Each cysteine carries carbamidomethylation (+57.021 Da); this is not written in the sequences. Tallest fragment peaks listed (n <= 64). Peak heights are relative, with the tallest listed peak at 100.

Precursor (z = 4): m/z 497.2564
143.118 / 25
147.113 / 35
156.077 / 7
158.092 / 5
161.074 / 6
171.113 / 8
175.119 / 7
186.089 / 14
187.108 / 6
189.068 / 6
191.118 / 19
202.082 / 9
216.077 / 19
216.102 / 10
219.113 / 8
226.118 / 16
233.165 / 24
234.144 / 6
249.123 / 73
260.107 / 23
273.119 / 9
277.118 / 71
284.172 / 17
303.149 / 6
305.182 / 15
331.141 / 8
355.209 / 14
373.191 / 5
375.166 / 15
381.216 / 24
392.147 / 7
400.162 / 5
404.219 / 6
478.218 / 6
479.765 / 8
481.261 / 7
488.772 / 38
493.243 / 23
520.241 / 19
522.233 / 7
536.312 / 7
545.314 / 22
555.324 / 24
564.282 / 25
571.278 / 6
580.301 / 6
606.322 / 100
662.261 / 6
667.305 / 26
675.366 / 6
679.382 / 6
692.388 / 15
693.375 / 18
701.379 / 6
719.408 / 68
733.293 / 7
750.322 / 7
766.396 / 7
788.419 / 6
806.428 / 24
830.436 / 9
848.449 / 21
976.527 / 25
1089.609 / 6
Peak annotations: 488.772 (y_9^2) | 147.113 (y_1) | 976.527 (y_9) | 806.428 (y_7) | 555.324 (y_5) | 260.107 (b_3) | 545.314 (y_10^2) | 284.172 (y_2) | 692.388 (y_6) | 355.209 (y_3) | 273.119 (int. SNA) | 331.141 (b_4) | 479.765 (y_9-H2O^2) | 750.322 (b_8) | 536.312 (y_10-H2O^2) | 733.293 (b_8-NH3) | 303.149 (a_4) | 1089.609 (y_10) | 788.419 (y_7-H2O) | 662.261 (b_7-NH3) | 675.366 (y_6-NH3) | 478.218 (b_5)
Peptide call: AGMAFSNAFLGINHSLAHK
Certainty: 99%
Runners-up: none
Chemical formula: C89H136N26O24S; Calculated monoisotopic mass: 1984.9942 Da; Error: +1.2 ppm; Bond coverage: 12 of 18; Protein match: Aldehyde-alcohol dehydrogenase (adhE, A0AAX1K2M4); Protein positions: 739-757; Protein's organism: Streptococcus mutans; Termini: one end was not made by the enzyme

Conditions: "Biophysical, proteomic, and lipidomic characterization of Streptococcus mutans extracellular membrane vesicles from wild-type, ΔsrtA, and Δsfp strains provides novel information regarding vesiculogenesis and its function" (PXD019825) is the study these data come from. Sample from Streptococcus mutans serotype C. Recorded for this sample: material: cytoplasmic membrane; medium: Terleckyj defined medium; genotype: srtA deletion. Proteolytic enzyme: trypsin. Spectrometer: Q Exactive HF.